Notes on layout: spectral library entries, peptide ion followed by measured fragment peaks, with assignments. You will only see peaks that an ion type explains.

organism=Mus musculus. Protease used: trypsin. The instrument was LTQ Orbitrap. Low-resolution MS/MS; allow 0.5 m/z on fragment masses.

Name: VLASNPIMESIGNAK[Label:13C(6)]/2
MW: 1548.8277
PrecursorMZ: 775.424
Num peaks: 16
338.3 74 y3
395.2 138 y4
467.3 78 b5-18
485.1 166 b5
595.3 182 y6
660.3 86 y13-18^2
669.1 217 y13^2
678.4 79 b7-17
724.4 284 y7
725.8 107 y14^2
766.3 208 precursor-18^2
855.3 155 y8
937.4 90 b9-18
1065.4 999 y10
1179.5 132 y11
1337.7 86 y13
Posterior probability: 99%

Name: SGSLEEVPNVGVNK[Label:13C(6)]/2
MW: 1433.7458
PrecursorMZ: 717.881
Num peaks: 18
267.3 54 y2
423.4 206 y4
474.2 114 b5
585.2 196 b6-18
602.7 91 y11^2
618.3 54 y6-18
684.3 364 b7-18
685.2 72 b7-18 M+1
702.3 646 b7
708.8 293 precursor-18^2
733.4 999 y7
832.6 300 y8
961.5 325 y9
994.5 51 b10-18
1012.6 285 b10
1069.7 72 b11
1090.6 154 y10
1168.6 153 b12
Posterior probability: 99%

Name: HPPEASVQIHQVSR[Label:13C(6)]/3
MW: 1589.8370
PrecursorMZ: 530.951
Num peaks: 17
235.2 32 b2
314.3 61 b3-18
316.7 38 y5^2
367.3 26 y3
453.3 23 y12^3
485.5 999 y13^3
495.4 66 y4
525.0 85 precursor-18^3
540.0 27 b10-18^2
630.6 99 y11^2
632.4 68 y5
633.5 18 y5 M+1
679.1 220 y12^2
727.7 221 y13^2
745.4 28 y6
941.5 27 b9-18
942.5 15 b9-18 M+1
Posterior probability: 99%

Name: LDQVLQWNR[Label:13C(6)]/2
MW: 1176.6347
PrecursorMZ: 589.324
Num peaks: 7
481.2 987 y3
551.4 427 b5-18
569.2 757 b5
609.4 877 y4
697.5 350 b6
722.4 999 y5
821.5 313 y6
Posterior probability: 99%

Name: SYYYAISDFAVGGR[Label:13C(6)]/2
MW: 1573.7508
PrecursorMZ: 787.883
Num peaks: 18
295.3 282 y3
465.4 204 y5
612.5 310 y6
648.4 287 b5
727.4 549 y7
733.3 237 a6
743.2 411 b6-18
744.5 726 y13^2
761.3 414 b6
779.2 562 precursor-18^2
814.5 999 y8
927.4 490 y9
998.3 248 y10
1161.7 211 y11
1181.4 342 b10
1262.4 208 b11-18
1280.4 609 b11
1337.4 197 b12
Posterior probability: 99%